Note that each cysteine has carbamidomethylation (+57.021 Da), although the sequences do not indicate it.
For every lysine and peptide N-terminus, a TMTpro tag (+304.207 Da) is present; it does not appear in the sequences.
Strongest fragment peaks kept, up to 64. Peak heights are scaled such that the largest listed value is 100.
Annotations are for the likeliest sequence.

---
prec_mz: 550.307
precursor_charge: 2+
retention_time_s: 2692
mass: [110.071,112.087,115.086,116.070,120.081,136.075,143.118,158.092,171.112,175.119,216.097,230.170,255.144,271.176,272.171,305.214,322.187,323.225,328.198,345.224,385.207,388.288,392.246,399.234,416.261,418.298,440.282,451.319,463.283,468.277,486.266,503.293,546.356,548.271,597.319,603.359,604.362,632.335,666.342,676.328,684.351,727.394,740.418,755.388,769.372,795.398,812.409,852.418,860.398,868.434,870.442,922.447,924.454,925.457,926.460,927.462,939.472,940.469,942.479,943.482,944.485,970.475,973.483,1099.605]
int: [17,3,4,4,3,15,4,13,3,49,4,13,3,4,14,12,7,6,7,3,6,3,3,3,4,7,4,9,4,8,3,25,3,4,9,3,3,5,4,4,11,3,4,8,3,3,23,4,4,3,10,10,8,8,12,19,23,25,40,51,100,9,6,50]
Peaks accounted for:
  112.09 imm R-17
  136.08 imm Y
  158.09 y1-17
  175.12 y1
  216.10 internal SAG
  271.18 y2-17
  305.21 tag ion
  328.20 y3-17
  345.22 y3
  399.23 y4-17
  416.26 y4
  440.28 a1
  468.28 b1
  486.27 y5-17
  503.29 y5
  597.32 b2
  632.34 y6
  666.34 b3-18
  684.35 b3
  727.39 a4
  755.39 b4
  812.41 b5
  1099.61 p
Leading candidate: YESAGLR
Match confidence: very high, 99%
Mods: only the fixed ones
Intensity explained: 36%
Backbone bonds with an ion: 6 of 6
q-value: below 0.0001
Residues whose order the peaks leave open: none

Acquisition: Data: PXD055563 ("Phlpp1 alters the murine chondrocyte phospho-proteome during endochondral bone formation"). Organism: Mus musculus. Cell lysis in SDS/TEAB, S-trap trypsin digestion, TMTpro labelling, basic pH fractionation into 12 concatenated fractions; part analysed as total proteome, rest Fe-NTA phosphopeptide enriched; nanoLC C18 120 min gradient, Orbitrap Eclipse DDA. The sample: material: chondrocytes; extract: total protein (unenriched); fraction: 09. Proteins were digested with trypsin.